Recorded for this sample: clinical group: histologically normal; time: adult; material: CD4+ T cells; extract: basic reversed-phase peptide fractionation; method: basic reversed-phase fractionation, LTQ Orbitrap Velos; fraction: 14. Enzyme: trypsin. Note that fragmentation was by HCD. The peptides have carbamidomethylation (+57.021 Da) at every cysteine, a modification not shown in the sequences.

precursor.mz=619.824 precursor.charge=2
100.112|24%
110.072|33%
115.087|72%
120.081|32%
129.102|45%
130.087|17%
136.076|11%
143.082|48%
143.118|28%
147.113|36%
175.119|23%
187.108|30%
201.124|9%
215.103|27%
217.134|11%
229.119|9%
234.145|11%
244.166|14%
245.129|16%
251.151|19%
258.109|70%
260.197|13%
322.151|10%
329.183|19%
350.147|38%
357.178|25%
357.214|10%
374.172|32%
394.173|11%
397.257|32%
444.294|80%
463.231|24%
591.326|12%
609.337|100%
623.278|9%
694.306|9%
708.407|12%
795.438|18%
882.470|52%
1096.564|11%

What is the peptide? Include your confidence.
(+43.01)-VDVSSVPDHLK, probability 0.99

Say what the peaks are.
* 110.072 = immonium H
* 115.087 = a1
* 129.102 = y1-18
* 130.087 = y1-17
* 143.082 = b1
* 147.113 = y1
* 187.108 = internal VS
* 215.103 = internal DV
* 251.151 = internal HL
* 258.109 = b2
* 260.197 = y2
* 329.183 = a3
* 350.147 = internal PDH
* 357.178 = b3
* 397.257 = y3
* 463.231 = internal PDHL
* 591.326 = y5-18
* 609.337 = y5
* 708.407 = y6
* 795.438 = y7
* 882.470 = y8
* 1096.564 = y10

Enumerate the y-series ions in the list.
y1, y2, y3, y5, y6, y7, y8 and y10.

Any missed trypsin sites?
None present.

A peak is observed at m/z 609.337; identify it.
m/z 609.337 = y5; the last 5 residues (PDHLK), charge 1+.

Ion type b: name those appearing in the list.
b1, b2 and b3.